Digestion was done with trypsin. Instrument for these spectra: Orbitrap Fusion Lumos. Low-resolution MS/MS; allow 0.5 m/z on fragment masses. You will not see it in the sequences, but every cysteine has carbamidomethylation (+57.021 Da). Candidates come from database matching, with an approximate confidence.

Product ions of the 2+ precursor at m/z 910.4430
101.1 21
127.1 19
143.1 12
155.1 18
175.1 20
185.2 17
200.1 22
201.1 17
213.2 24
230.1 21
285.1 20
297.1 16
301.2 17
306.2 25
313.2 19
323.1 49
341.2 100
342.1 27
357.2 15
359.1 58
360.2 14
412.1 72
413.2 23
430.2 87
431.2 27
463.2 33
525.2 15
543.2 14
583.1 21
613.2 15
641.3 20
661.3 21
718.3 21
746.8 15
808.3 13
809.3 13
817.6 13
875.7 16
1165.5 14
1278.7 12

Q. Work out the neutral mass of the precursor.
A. Neutral mass: 1818.871 Da; formula: (m/z − 1.00728) × 2.

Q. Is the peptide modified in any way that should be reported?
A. No, there is none to report.

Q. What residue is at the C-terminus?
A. Arginine [R].

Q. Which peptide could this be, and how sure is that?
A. ETQAILPMQFHSFDR [high]

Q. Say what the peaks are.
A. 175.1 [y(1)], 213.2 [b(2)-H2O], 341.2 [b(3)-H2O], 359.1 [b(3)], 360.2 [b(3) 13C], 412.1 [b(4)-H2O], 430.2 [b(4)], 431.2 [b(4) 13C], 525.2 [b(5)-H2O], 543.2 [b(5)], 583.1 [y(9)++], 661.3 [y(5)], 808.3 [y(6)], 1278.7 [b(11)-H2O]

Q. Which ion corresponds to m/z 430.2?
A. The peak at m/z 430.2 belongs to b(4), i.e. the first 4 residues (ETQA), charge 1+.

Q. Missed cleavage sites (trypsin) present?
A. No missed sites.

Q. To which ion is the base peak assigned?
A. The ion b(3)-H2O accounts for m/z 341.2: the first 3 residues (ETQ), charge 1+ after loss of water.